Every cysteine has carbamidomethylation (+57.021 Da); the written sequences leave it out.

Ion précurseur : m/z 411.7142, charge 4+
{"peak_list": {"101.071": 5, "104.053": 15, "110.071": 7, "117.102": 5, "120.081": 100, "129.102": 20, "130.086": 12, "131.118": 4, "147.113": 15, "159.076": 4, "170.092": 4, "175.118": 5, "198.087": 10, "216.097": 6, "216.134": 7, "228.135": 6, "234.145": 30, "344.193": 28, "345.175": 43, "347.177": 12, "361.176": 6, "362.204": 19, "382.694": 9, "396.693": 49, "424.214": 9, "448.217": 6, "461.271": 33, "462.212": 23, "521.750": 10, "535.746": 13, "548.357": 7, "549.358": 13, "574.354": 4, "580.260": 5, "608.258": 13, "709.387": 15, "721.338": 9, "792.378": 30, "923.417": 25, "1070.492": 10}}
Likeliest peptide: GEFHHIAMFLVQSK [99%]
PTMs: none | Elemental formula: C76H114N20O19S | Monoisotopic mass: 1642.8290 Da | Bonds covered: 9 of 13 | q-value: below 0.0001 | Precursor neutral mass: 1642.828 Da
Fragment matches:
* 101.071 = imm(Q)
* 104.053 = imm(M)
* 110.071 = imm(H)
* 120.081 = imm(F)
* 129.102 = y1-H2O
* 130.086 = y1-NH3
* 147.113 = y1
* 159.076 = a2
* 198.087 = QS-H2O internal
* 216.097 = QS internal
* 216.134 = y2-H2O
* 228.135 = VQ internal
* 234.145 = y2
* 344.193 = y3-H2O
* 345.175 = y3-NH3
* 361.176 = b6²⁺
* 362.204 = y3
* 396.693 = b7²⁺
* 461.271 = y4
* 462.212 = b8²⁺
* 535.746 = b9²⁺
* 574.354 = y5
* 580.260 = a5
* 608.258 = b5
* 721.338 = b6
* 792.378 = b7
* 923.417 = b8
* 1070.492 = b9

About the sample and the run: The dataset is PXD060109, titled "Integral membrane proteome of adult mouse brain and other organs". This one is from Mus musculus. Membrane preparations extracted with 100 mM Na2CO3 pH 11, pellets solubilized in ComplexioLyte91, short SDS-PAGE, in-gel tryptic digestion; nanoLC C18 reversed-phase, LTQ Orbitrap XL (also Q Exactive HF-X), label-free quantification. Sample details: genotype: wild type; material: forebrain; extract: integral membrane fraction (carbonate-extracted); time: adult. Protein digestion was performed with trypsin.